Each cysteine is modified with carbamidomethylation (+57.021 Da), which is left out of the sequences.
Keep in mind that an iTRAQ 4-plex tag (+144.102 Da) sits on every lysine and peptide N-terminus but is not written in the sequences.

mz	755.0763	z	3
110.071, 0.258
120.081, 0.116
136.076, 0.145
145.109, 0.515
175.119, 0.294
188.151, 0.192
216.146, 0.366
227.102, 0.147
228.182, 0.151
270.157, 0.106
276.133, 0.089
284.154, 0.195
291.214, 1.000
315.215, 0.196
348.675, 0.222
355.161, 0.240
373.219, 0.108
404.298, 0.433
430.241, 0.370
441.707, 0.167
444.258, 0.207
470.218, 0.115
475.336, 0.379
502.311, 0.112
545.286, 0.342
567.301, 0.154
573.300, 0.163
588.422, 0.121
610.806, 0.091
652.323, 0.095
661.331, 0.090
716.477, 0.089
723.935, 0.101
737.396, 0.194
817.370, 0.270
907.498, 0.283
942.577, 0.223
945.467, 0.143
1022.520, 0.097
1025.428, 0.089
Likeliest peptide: AVEEEDKMTPEQLAIK (prob. 99%)
Chemical formula: C90[13C]9H167N22[15N]3O32S
Theoretical neutral mass: 2262.2143 Da
Error: -3.2 ppm
Share of listed intensity explained: 61%
Bonds covered: 13 of 15
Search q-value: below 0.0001
Protein: 26S proteasome non-ATPase regulatory subunit 14 (Psmd14, O35593)
Annotated peaks: y1 (291.21), y2 (404.30), y3 (475.34), y4 (588.42), y5 (716.48), y7 (942.58), y10(2+) (723.94), b1 (216.15), b2 (315.22), b3 (444.26), b4 (573.30), b6 (817.37), b7(2+) (545.29), b8(2+) (610.81), b9(2+) (661.33), b9-H2O(2+) (652.32), a1 (188.15), PE internal (227.10), PEQ internal (355.16), intact tag (145.11)

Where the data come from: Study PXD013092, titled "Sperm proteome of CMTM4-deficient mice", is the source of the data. The specimen is from Mus musculus. Experimental condition: material: sperm; itraq mix: Cmtm4 knockout and wild type. Peptides were produced with trypsin as the protease. The data come from Q Exactive.